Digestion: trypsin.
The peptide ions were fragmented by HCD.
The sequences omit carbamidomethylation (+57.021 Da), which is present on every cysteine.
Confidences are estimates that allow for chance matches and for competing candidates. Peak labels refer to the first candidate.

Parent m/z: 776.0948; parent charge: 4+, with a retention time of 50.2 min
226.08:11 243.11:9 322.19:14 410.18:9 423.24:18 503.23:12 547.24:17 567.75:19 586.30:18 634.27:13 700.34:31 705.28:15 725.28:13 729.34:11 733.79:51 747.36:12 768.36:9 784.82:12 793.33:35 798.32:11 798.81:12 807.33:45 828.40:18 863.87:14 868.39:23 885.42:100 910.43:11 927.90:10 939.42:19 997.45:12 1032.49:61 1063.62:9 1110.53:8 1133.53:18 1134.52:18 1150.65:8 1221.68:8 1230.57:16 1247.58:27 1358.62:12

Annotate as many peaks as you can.
243.11 (int(QN)), 322.19 (y_2), 410.18 (b_4), 423.24 (y_3), 503.23 (b_10^2), 547.24 (b_5), 567.75 (b_11^2), 586.30 (y_4), 634.27 (b_6), 700.34 (y_5), 705.28 (b_13^2), 725.28 (b_14-NH3^2), 729.34 (b_7-H2O), 733.79 (b_14^2), 747.36 (b_7), 798.32 (b_15-H2O^2), 798.81 (b_15-NH3^2), 807.33 (b_15^2), 828.40 (y_6), 863.87 (b_16^2), 868.39 (y_7-NH3), 885.42 (y_7), 927.90 (b_17^2), 1032.49 (y_8), 1133.53 (y_9), 1230.57 (y_10-NH3), 1247.58 (y_10), 1358.62 (y_11-NH3)

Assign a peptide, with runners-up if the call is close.
1) SGHQHSIGSNECDGFIQNTFGQNYTFR (0.99)

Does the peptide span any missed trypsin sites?
Count: 0.

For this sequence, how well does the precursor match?
Against the calculated m/z of 776.0943, the error is +0.6 ppm.

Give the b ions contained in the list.
b4, b5, b6, b7, b10, b11, b13, b14, b15, b16 and b17.